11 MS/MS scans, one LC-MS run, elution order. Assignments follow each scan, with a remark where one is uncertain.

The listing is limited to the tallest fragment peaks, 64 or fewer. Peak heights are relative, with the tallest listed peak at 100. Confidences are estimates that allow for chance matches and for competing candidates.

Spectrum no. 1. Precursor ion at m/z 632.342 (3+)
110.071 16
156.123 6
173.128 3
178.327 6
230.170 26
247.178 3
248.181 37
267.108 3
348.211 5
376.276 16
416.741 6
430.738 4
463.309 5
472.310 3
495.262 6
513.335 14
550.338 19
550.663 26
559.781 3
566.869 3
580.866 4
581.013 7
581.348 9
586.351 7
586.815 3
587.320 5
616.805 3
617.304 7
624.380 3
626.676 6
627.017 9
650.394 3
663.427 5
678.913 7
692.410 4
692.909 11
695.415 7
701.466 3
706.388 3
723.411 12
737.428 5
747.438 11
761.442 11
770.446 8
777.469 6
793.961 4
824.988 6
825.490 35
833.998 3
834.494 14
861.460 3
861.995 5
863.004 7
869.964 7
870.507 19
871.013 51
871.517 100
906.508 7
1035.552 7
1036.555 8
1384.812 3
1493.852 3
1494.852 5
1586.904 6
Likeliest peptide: K[+229.1629]NNHHEENISSK[+229.1629] (confidence 80%); or [+229.1629]-KNNHHEENISSK[+229.1629] (confidence 15%)
Too few site-determining ions to place the modification firmly.
Protein: Spectrin alpha chain, non-erythrocytic 1 (SPTAN1, Q13813)
Assigned peaks (best match):
110.071 16 Imm-H
156.123 6 ?
173.128 3 ?
178.327 6 ?
230.170 26 tag ion
247.178 3 ?
248.181 37 ?
267.108 3 ?
348.211 5 ?
376.276 16 y1
416.741 6 ?
430.738 4 b5++
463.309 5 y2
472.310 3 b2
495.262 6 b6++
513.335 14 ?
550.338 19 y3
550.663 26 ?
559.781 3 b7++
566.869 3 ?
580.866 4 ?
581.013 7 ?
581.348 9 ?
586.351 7 b3
586.815 3 y8++
587.320 5 ?
616.805 3 b8++
617.304 7 ?
624.380 3 ?
626.676 6 precursor-NH3+++
627.017 9 ?
650.394 3 ?
663.427 5 y4
678.913 7 ?
692.410 4 ?
692.909 11 ?
695.415 7 a4
701.466 3 ?
706.388 3 b4-NH3
723.411 12 b4
737.428 5 ?
747.438 11 ?
761.442 11 ?
770.446 8 ?
777.469 6 y5
793.961 4 ?
824.988 6 ?
825.490 35 ?
833.998 3 ?
834.494 14 ?
861.460 3 ?
861.995 5 ?
863.004 7 ?
869.964 7 ?
870.507 19 ?
871.013 51 ?
871.517 100 ?
906.508 7 y6
1035.552 7 y7
1036.555 8 y7 iso1
1384.812 3 ?
1493.852 3 ?
1494.852 5 ?
1586.904 6 ?

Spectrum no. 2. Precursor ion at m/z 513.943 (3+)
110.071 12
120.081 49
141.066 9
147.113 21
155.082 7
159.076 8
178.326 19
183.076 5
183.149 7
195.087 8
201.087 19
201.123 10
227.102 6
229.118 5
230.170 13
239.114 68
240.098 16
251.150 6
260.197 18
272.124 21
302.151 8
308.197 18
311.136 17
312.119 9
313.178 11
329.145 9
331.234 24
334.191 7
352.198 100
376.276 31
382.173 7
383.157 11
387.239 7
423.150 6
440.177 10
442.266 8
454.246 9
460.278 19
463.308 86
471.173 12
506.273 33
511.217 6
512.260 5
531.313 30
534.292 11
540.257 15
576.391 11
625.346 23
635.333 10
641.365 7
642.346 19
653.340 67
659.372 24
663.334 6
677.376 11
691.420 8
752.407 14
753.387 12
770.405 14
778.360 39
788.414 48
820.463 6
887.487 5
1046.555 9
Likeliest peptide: GEPPLPEEDLSK[+229.1629] (confidence 90%)
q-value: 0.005 | Protein: Eukaryotic translation initiation factor 3 subunit H (EIF3H, O15372)
Assigned peaks:
110.071 12 ?
120.081 49 ?
141.066 9 ?
147.113 21 ?
155.082 7 ?
159.076 8 a2
178.326 19 ?
183.076 5 ?
183.149 7 ?
195.087 8 ?
201.087 19 ?
201.123 10 ?
227.102 6 ?
229.118 5 ?
230.170 13 tag ion
239.114 68 ?
240.098 16 ?
251.150 6 ?
260.197 18 ?
272.124 21 ?
302.151 8 ?
308.197 18 ?
311.136 17 ?
312.119 9 ?
313.178 11 ?
329.145 9 ?
331.234 24 ?
334.191 7 ?
352.198 100 ?
376.276 31 y1
382.173 7 ?
383.157 11 ?
387.239 7 ?
423.150 6 ?
440.177 10 ?
442.266 8 ?
454.246 9 ?
460.278 19 ?
463.308 86 y2
471.173 12 ?
506.273 33 ?
511.217 6 ?
512.260 5 ?
531.313 30 ?
534.292 11 ?
540.257 15 ?
576.391 11 y3
625.346 23 ?
635.333 10 ?
641.365 7 ?
642.346 19 ?
653.340 67 ?
659.372 24 ?
663.334 6 ?
677.376 11 y10++
691.420 8 y4
752.407 14 ?
753.387 12 ?
770.405 14 precursor++
778.360 39 ?
788.414 48 ?
820.463 6 y5
887.487 5 ?
1046.555 9 y7

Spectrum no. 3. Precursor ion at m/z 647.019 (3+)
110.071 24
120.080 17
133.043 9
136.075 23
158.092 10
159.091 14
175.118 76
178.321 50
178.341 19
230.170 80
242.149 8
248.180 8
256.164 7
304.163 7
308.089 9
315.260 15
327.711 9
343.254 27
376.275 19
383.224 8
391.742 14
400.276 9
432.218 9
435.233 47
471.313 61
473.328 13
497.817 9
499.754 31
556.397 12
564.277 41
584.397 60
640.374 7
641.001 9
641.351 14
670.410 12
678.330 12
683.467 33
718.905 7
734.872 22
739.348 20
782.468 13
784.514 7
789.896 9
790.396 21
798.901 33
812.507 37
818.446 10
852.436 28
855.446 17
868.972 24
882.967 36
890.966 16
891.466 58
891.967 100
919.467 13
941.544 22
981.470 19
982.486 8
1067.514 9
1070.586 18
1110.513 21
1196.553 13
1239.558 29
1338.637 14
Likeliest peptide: [+229.1629]-IQLVEEELD[-18.0106]RAQER (confidence 70%); or anything else (confidence 30%)
Assigned peaks:
110.071 24 ?
120.080 17 ?
133.043 9 ?
136.075 23 ?
158.092 10 y1-NH3
159.091 14 ?
175.118 76 y1
178.321 50 ?
178.341 19 ?
230.170 80 tag ion
242.149 8 internal-QL
248.180 8 ?
256.164 7 ?
304.163 7 y2
308.089 9 ?
315.260 15 a1
327.711 9 ?
343.254 27 b1
376.275 19 ?
383.224 8 ?
391.742 14 ?
400.276 9 ?
432.218 9 y3
435.233 47 y7++
471.313 61 b2
473.328 13 ?
497.817 9 ?
499.754 31 y8++
556.397 12 a3
564.277 41 y9++
584.397 60 b3
640.374 7 ?
641.001 9 ?
641.351 14 precursor-NH3+++
670.410 12 ?
678.330 12 y11++
683.467 33 b4
718.905 7 b10++
734.872 22 y12++
739.348 20 y6-NH3
782.468 13 ?
784.514 7 a5
789.896 9 y13-H2O++
790.396 21 y13-NH3++
798.901 33 y13++
812.507 37 b5
818.446 10 b12++
852.436 28 y7-NH3
855.446 17 ?
868.972 24 ?
882.967 36 b13++
890.966 16 ?
891.466 58 ?
891.967 100 ?
919.467 13 ?
941.544 22 b6
981.470 19 y8-NH3
982.486 8 ?
1067.514 9 ?
1070.586 18 b7
1110.513 21 y9-NH3
1196.553 13 ?
1239.558 29 y10-NH3
1338.637 14 y11-NH3

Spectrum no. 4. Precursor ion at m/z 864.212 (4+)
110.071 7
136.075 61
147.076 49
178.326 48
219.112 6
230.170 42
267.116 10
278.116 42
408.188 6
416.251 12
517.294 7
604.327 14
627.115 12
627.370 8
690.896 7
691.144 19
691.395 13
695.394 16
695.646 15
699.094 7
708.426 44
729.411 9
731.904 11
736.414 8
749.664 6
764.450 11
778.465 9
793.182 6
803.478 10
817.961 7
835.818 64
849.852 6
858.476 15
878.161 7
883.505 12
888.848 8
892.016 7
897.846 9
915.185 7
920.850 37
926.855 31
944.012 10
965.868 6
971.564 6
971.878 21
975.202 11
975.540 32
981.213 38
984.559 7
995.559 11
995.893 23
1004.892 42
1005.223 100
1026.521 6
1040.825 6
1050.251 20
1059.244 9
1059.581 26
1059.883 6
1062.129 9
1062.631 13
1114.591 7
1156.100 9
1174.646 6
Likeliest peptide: [+229.1629]-WTSPQVIK[+229.1629]ETHK[+229.1629]PLGDWSYAYMQ via the M+1 peak (confidence 99%)
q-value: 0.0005 | Protein: Delta-1-pyrroline-5-carboxylate dehydrogenase, mitochondrial (ALDH4A1, P30038)
Assigned peaks:
110.071 7 Imm-H
136.075 61 Imm-Y
147.076 49 y1
178.326 48 ?
219.112 6 ?
230.170 42 tag ion
267.116 10 ?
278.116 42 y2
408.188 6 ?
416.251 12 b1
517.294 7 b2
604.327 14 b3
627.115 12 ?
627.370 8 ?
690.896 7 ?
691.144 19 ?
691.395 13 ?
695.394 16 ?
695.646 15 ?
699.094 7 ?
708.426 44 b12+++
729.411 9 ?
731.904 11 ?
736.414 8 ?
749.664 6 ?
764.450 11 b9++
778.465 9 b14+++
793.182 6 ?
803.478 10 ?
817.961 7 ?
835.818 64 b16+++
849.852 6 ?
858.476 15 ?
878.161 7 ?
883.505 12 b11++
888.848 8 ?
892.016 7 ?
897.846 9 b17+++
915.185 7 ?
920.850 37 ?
926.855 31 b18+++
944.012 10 ?
965.868 6 ?
971.564 6 ?
971.878 21 ?
975.202 11 ?
975.540 32 ?
981.213 38 b19+++
984.559 7 ?
995.559 11 ?
995.893 23 ?
1004.892 42 b20+++
1005.223 100 b20+++ iso1
1026.521 6 ?
1040.825 6 ?
1050.251 20 ?
1059.244 9 b21+++
1059.581 26 b21+++ iso1
1059.883 6 ?
1062.129 9 b12++
1062.631 13 b12++ iso1
1114.591 7 ?
1156.100 9 ?
1174.646 6 ?

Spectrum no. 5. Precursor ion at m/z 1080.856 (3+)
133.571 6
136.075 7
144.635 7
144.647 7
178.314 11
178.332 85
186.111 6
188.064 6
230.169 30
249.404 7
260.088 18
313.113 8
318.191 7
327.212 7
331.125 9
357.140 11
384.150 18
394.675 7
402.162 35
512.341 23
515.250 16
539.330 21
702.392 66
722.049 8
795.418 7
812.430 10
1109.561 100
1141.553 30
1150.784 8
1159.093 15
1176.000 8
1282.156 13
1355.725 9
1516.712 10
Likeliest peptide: SGDAAIVDMVPGK[+229.1629]PM[+15.9949]C[+57.0215]VESFSDYPPLGR (confidence 70%); or SGDAAIVDMVP[+15.9949]GK[+229.1629]PMC[+57.0215]VESFSDYPPLGR (confidence 15%); or anything else (confidence 15%)
Too few site-determining ions to place the modification firmly.
Assigned peaks (best match):
133.571 6 ?
136.075 7 Imm-Y
144.635 7 ?
144.647 7 ?
178.314 11 ?
178.332 85 ?
186.111 6 ?
188.064 6 ?
230.169 30 tag ion
249.404 7 ?
260.088 18 b3
313.113 8 b4-H2O
318.191 7 ?
327.212 7 y3-H2O
331.125 9 b4
357.140 11 ?
384.150 18 b5-H2O
394.675 7 ?
402.162 35 b5
512.341 23 internal-PGK[+229.1629]
515.250 16 b6
539.330 21 y5
702.392 66 y6
722.049 8 ?
795.418 7 ?
812.430 10 ?
1109.561 100 y18-CH4SO++
1141.553 30 y18++
1150.784 8 ?
1159.093 15 ?
1176.000 8 ?
1282.156 13 ?
1355.725 9 ?
1516.712 10 ?

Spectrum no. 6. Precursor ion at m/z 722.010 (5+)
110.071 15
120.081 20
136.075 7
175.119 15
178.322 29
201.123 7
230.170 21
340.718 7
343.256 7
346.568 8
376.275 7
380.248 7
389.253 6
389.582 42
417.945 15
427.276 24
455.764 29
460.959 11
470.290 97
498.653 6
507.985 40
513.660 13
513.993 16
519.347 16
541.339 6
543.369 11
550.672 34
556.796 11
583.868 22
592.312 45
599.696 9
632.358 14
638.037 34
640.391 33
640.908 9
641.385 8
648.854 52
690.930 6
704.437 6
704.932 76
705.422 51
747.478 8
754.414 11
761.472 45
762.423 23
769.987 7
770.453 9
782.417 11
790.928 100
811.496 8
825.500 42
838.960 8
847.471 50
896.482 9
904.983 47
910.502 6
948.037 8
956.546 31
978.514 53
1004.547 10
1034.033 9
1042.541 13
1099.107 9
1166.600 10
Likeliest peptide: [+229.1629]-ITVHK[+229.1629]ELELQFDLGNLLASDRNPPTGLR via the M+1 peak (confidence 99%)
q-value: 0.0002 | Protein: Ribosome biogenesis regulatory protein homolog (RRS1, Q15050)
Assigned peaks:
110.071 15 Imm-H
120.081 20 Imm-F
136.075 7 ?
175.119 15 y1
178.322 29 ?
201.123 7 internal-TV
230.170 21 tag ion
340.718 7 b4++
343.256 7 b1
346.568 8 b5+++
376.275 7 ?
380.248 7 ?
389.253 6 ?
389.582 42 b6+++
417.945 15 ?
427.276 24 b7+++
455.764 29 y8++
460.959 11 ?
470.290 97 b8+++
498.653 6 ?
507.985 40 b9+++
513.660 13 ?
513.993 16 ?
519.347 16 b5++
541.339 6 ?
543.369 11 b3
550.672 34 b10+++
556.796 11 y10++
583.868 22 b6++
592.312 45 y11++
599.696 9 b11+++
632.358 14 ?
638.037 34 b12+++
640.391 33 ?
640.908 9 ?
641.385 8 ?
648.854 52 y12++
690.930 6 ?
704.437 6 ?
704.932 76 b8++
705.422 51 ?
747.478 8 ?
754.414 11 y7
761.472 45 b9++
762.423 23 y14++
769.987 7 ?
770.453 9 b16+++
782.417 11 y15-NH3++
790.928 100 y15++
811.496 8 ?
825.500 42 b10++
838.960 8 y16-NH3++
847.471 50 y16++
896.482 9 y17-NH3++
904.983 47 y17++
910.502 6 ?
948.037 8 b12-NH3++
956.546 31 b12++
978.514 53 y18++
1004.547 10 ?
1034.033 9 y19-NH3++
1042.541 13 y19++
1099.107 9 ?
1166.600 10 y11-NH3

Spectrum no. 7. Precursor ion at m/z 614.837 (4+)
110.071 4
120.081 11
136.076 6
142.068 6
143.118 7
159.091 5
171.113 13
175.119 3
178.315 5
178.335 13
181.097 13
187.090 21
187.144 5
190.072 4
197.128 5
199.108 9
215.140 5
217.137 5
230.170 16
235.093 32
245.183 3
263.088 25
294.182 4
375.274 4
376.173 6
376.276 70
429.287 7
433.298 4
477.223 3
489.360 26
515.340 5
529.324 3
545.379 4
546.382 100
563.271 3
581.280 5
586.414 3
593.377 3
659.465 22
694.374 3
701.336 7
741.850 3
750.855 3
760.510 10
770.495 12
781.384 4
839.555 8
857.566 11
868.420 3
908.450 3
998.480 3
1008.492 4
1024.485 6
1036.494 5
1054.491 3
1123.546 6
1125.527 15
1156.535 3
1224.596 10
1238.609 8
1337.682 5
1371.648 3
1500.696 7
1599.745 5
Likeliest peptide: MMITSQDVLHSWAVPTLGLK[+229.1629] (confidence 99%)
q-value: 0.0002 | Protein: Cytochrome c oxidase subunit 2 (MT-CO2, P00403)
Assigned peaks:
110.071 4 Imm-H
120.081 11 ?
136.076 6 ?
142.068 6 ?
143.118 7 internal-AV-CO
159.091 5 Imm-W
171.113 13 internal-AV
175.119 3 ?
178.315 5 ?
178.335 13 ?
181.097 13 internal-PT-H2O
187.090 21 ?
187.144 5 internal-IT-CO
190.072 4 ?
197.128 5 internal-VP
199.108 9 internal-PT
215.140 5 internal-IT
217.137 5 ?
230.170 16 tag ion
235.093 32 a2
245.183 3 y2++
263.088 25 b2
294.182 4 ?
375.274 4 ?
376.173 6 b3
376.276 70 y1
429.287 7 y6++
433.298 4 ?
477.223 3 b4
489.360 26 y2
515.340 5 ?
529.324 3 ?
545.379 4 ?
546.382 100 y3
563.271 3 ?
581.280 5 ?
586.414 3 ?
593.377 3 ?
659.465 22 y4
694.374 3 ?
701.336 7 ?
741.850 3 b13-H2O++
750.855 3 b13++
760.510 10 y5
770.495 12 ?
781.384 4 ?
839.555 8 y6-H2O
857.566 11 y6
868.420 3 ?
908.450 3 ?
998.480 3 ?
1008.492 4 ?
1024.485 6 ?
1036.494 5 ?
1054.491 3 ?
1123.546 6 ?
1125.527 15 ?
1156.535 3 ?
1224.596 10 ?
1238.609 8 ?
1337.682 5 ?
1371.648 3 ?
1500.696 7 b13
1599.745 5 ?

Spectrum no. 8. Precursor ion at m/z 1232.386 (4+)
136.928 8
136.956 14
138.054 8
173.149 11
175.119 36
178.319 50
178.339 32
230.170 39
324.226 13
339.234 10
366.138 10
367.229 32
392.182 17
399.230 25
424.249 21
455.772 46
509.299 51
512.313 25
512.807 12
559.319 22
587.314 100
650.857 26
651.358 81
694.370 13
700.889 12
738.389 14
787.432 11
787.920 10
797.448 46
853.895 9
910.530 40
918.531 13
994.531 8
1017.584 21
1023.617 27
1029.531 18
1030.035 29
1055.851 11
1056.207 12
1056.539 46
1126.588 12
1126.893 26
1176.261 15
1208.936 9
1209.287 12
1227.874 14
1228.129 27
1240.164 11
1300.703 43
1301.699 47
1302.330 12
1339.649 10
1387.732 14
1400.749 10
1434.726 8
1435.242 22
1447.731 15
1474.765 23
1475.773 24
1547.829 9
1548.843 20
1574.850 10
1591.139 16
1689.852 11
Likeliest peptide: [+229.1629]-HGYPLIIYDVFPDAC[+57.0215]K[+229.1629]EFQDAGEQVVSSPADVAEK[+229.1629]ADR via the M+2 peak (confidence 90%)
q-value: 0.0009 | Protein: 3-hydroxyisobutyrate dehydrogenase, mitochondrial (HIBADH, P31937)
Assigned peaks:
136.928 8 ?
136.956 14 ?
138.054 8 ?
173.149 11 ?
175.119 36 y1
178.319 50 ?
178.339 32 ?
230.170 39 tag ion
324.226 13 internal-PLI
339.234 10 a1
366.138 10 ?
367.229 32 b1
392.182 17 internal-IYD
399.230 25 b5++
424.249 21 b2
455.772 46 b6++
509.299 51 y7++
512.313 25 b7++
512.807 12 ?
559.319 22 a3
587.314 100 b3
650.857 26 y10++
651.358 81 b9++
694.370 13 y11++
700.889 12 b10++
738.389 14 ?
787.432 11 y13++
787.920 10 ?
797.448 46 b5
853.895 9 ?
910.530 40 b6
918.531 13 y6
994.531 8 ?
1017.584 21 y7
1023.617 27 b7
1029.531 18 y18++
1030.035 29 y18++ iso1
1055.851 11 y25+++
1056.207 12 ?
1056.539 46 ?
1126.588 12 ?
1126.893 26 ?
1176.261 15 ?
1208.936 9 b28+++
1209.287 12 ?
1227.874 14 ?
1228.129 27 ?
1240.164 11 ?
1300.703 43 y10
1301.699 47 b9
1302.330 12 ?
1339.649 10 ?
1387.732 14 y11
1400.749 10 ?
1434.726 8 ?
1435.242 22 ?
1447.731 15 ?
1474.765 23 y12
1475.773 24 y12 iso1
1547.829 9 b11
1548.843 20 b11 iso1
1574.850 10 ?
1591.139 16 ?
1689.852 11 ?

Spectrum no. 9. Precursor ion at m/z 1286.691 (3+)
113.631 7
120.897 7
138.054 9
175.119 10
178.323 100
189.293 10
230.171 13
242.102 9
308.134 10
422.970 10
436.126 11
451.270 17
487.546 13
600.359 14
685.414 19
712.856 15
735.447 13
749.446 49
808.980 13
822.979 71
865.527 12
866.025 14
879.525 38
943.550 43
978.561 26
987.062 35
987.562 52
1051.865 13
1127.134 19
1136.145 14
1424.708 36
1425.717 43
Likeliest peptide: [+229.1629]-QQNIK[+229.1629]EGLQFIQSPLSYPGTQEQYAVYLR via the M+1 peak (confidence 90%)
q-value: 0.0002 | Protein: Zinc finger CCCH domain-containing protein 7A (ZC3H7A, Q8IWR0)
Assigned peaks:
113.631 7 ?
120.897 7 ?
138.054 9 ?
175.119 10 y1
178.323 100 ?
189.293 10 ?
230.171 13 tag ion
242.102 9 ?
308.134 10 ?
422.970 10 ?
436.126 11 ?
451.270 17 y3
487.546 13 ?
600.359 14 b6++
685.414 19 b8++
712.856 15 y12++
735.447 13 ?
749.446 49 b9++
808.980 13 ?
822.979 71 b10++
865.527 12 ?
866.025 14 ?
879.525 38 b11++
943.550 43 b12++
978.561 26 b13-NH3++
987.062 35 b13++
987.562 52 b13++ iso1
1051.865 13 ?
1127.134 19 b16-NH3++
1136.145 14 ?
1424.708 36 y12
1425.717 43 y12 iso1

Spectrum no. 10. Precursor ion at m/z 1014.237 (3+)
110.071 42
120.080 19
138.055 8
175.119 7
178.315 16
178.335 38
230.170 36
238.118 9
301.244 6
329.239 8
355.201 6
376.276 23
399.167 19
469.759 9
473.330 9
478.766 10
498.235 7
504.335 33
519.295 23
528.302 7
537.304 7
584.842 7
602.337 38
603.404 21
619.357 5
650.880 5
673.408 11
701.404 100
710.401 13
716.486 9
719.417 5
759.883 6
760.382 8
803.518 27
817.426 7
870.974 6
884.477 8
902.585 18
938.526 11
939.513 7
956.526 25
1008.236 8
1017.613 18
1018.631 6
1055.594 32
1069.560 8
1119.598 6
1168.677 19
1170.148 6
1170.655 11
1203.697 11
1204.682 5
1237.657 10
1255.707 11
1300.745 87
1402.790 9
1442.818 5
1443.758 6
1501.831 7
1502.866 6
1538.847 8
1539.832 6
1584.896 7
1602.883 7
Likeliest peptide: [+229.1629]-VGSEVPGTVISFVTHPWDVSLVQK[+229.1629] via the M+1 peak (confidence 99%)
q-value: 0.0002 | Protein: Probable ATP-dependent RNA helicase DDX28 (DDX28, Q9NUL7)
Assigned peaks:
110.071 42 Imm-H
120.080 19 Imm-F
138.055 8 ?
175.119 7 ?
178.315 16 ?
178.335 38 ?
230.170 36 tag ion
238.118 9 ?
301.244 6 a1
329.239 8 b1
355.201 6 internal-VPGT
376.276 23 y1
399.167 19 internal-PWD
469.759 9 ?
473.330 9 ?
478.766 10 ?
498.235 7 internal-PWDV
504.335 33 y2
519.295 23 ?
528.302 7 ?
537.304 7 ?
584.842 7 ?
602.337 38 b4
603.404 21 y3
619.357 5 ?
650.880 5 y9++
673.408 11 a5
701.404 100 b5
710.401 13 y10-H2O++
716.486 9 y4
719.417 5 ?
759.883 6 ?
760.382 8 ?
803.518 27 y5
817.426 7 ?
870.974 6 ?
884.477 8 y13-NH3++
902.585 18 y6
938.526 11 ?
939.513 7 ?
956.526 25 b8
1008.236 8 precursor-NH3+++
1017.613 18 y7
1018.631 6 ?
1055.594 32 b9
1069.560 8 b18++
1119.598 6 ?
1168.677 19 b10
1170.148 6 y19++
1170.655 11 y19++ iso1
1203.697 11 y8
1204.682 5 ?
1237.657 10 ?
1255.707 11 b11
1300.745 87 y9
1402.790 9 b12
1442.818 5 ?
1443.758 6 ?
1501.831 7 b13
1502.866 6 ?
1538.847 8 y11
1539.832 6 ?
1584.896 7 b14-H2O
1602.883 7 b14

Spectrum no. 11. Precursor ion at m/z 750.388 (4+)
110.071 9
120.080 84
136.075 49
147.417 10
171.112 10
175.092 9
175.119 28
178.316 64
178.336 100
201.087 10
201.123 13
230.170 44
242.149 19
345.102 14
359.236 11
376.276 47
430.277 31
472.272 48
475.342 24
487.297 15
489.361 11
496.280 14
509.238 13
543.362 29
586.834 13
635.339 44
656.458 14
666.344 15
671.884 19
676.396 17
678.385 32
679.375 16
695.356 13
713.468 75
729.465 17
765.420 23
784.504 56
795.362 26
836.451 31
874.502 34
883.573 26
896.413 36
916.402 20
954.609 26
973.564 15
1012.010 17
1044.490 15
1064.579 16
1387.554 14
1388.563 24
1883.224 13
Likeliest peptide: [+229.1629]-NQYC[+57.0215]TFNDDIQGTASVAVAGLLAALR via the M+1 peak (confidence 95%)
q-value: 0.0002 | Protein: NADP-dependent malic enzyme (ME1, P48163)
Assigned peaks:
110.071 9 ?
120.080 84 Imm-F
136.075 49 Imm-Y
147.417 10 ?
171.112 10 internal-VA
175.092 9 ?
175.119 28 y1
178.316 64 ?
178.336 100 ?
201.087 10 ?
201.123 13 ?
230.170 44 tag ion
242.149 19 internal-IQ
345.102 14 internal-NDD
359.236 11 ?
376.276 47 ?
430.277 31 y4
472.272 48 b2
475.342 24 ?
487.297 15 ?
489.361 11 ?
496.280 14 ?
509.238 13 ?
543.362 29 y5
586.834 13 ?
635.339 44 b3
656.458 14 ?
666.344 15 ?
671.884 19 ?
676.396 17 ?
678.385 32 ?
679.375 16 ?
695.356 13 ?
713.468 75 y7
729.465 17 ?
765.420 23 ?
784.504 56 y8
795.362 26 b4
836.451 31 ?
874.502 34 ?
883.573 26 y9
896.413 36 b5
916.402 20 ?
954.609 26 y10
973.564 15 ?
1012.010 17 ?
1044.490 15 ?
1064.579 16 ?
1387.554 14 ?
1388.563 24 ?
1883.224 13 ?

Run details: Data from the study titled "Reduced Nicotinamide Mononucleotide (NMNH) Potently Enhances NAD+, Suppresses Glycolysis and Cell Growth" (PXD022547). This one is from Homo sapiens. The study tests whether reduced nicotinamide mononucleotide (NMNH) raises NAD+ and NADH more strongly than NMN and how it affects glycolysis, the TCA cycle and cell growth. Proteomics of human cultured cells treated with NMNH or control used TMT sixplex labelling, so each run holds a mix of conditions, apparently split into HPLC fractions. Conditions of this sample: material: cultured cells. Digested with trypsin. Fragmentation was carried out by HCD, with Orbitrap Fusion Lumos as the instrument.